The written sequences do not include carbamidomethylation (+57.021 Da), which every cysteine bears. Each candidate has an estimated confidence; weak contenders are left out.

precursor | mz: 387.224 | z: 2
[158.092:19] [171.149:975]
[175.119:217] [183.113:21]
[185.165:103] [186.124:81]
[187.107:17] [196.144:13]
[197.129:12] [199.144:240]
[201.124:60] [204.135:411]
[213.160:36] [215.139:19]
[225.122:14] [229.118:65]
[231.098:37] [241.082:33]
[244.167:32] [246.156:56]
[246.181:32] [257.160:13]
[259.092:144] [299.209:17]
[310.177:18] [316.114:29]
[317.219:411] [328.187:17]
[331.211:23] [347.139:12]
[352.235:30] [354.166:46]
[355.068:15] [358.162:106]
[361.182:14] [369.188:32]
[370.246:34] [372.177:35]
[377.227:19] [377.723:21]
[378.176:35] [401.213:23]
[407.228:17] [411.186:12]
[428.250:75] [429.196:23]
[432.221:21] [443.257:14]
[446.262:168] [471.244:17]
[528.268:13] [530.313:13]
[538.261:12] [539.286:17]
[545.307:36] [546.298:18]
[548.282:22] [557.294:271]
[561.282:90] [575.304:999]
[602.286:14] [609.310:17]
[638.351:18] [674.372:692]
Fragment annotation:
y2 +GK 204.135
y3 +L 317.219
y4 +E 446.262
y5 +E 575.304
y6 +V 674.372
b2 +VV 199.144
b3 +E 328.187
y2-H2O 186.124
y2-NH3 187.107
y3-H2O 299.209
y4-H2O 428.250
y5-H2O 557.294
b3-H2O 310.177
a2 171.149
internal VE-CO 201.124
internal VE 229.118
internal EE-CO 231.098
internal EE-H2O 241.082
internal EE 259.092
internal EEL-H2O 354.166
internal VEE 358.162
internal EEL 372.177
internal EELG 429.196
internal VEEL 471.244
Proposed peptide: VVEELGK (0.60); alternatively VVEEIGK (0.35)
Precursor neutral mass: 772.433 Da

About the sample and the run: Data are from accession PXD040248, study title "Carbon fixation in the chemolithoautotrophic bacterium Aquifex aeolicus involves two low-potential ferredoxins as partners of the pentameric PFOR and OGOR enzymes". The material is from Aquifex aeolicus. Sample details: strain: VF5; material: cells; medium: SME mineral medium with thiosulfate under H2/CO2; time: late exponential phase; extract: total protein extract (5% SDS), S-Trap digestion. Protease used: trypsin. Acquired on Q Exactive with HCD.